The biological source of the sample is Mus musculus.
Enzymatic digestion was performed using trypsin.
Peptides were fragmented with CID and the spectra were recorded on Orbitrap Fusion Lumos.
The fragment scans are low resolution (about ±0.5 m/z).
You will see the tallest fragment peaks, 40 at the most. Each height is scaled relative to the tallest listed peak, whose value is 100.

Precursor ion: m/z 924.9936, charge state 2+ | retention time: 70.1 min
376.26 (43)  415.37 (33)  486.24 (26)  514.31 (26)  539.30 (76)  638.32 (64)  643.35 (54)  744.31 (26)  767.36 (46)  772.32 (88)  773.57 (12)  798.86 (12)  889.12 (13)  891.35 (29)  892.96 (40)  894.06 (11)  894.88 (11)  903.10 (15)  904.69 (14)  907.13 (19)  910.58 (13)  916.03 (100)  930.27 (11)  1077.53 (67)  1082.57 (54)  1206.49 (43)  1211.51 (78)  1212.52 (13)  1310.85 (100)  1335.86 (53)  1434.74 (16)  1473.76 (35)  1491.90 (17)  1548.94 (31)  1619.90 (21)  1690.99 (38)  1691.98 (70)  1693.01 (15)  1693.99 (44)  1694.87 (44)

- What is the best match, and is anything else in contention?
  - [TMT6plex]-ANVEEFYEVYK[TMT6plex] (firm, 99%)

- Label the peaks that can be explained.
  - y1, 376.26
- b2, 415.37
- a3, 486.24
- b3, 514.31
- y2, 539.30
- y3, 638.32
- b4, 643.35
- a5, 744.31
- y4, 767.36
- b5, 772.32
- parent-H2O++, 916.03
- y5, 930.27
- y6, 1077.53
- b7, 1082.57
- y7, 1206.49
- b8, 1211.51
- b8 13C, 1212.52
- b9, 1310.85
- y8, 1335.86
- y9, 1434.74
- b10, 1473.76
- y10, 1548.94

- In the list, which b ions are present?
  b2, b3, b4, b5, b7, b8, b9 and b10.

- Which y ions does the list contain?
  y1, y2, y3, y4, y5, y6, y7, y8, y9 and y10.

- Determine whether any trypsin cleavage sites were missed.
  No, none.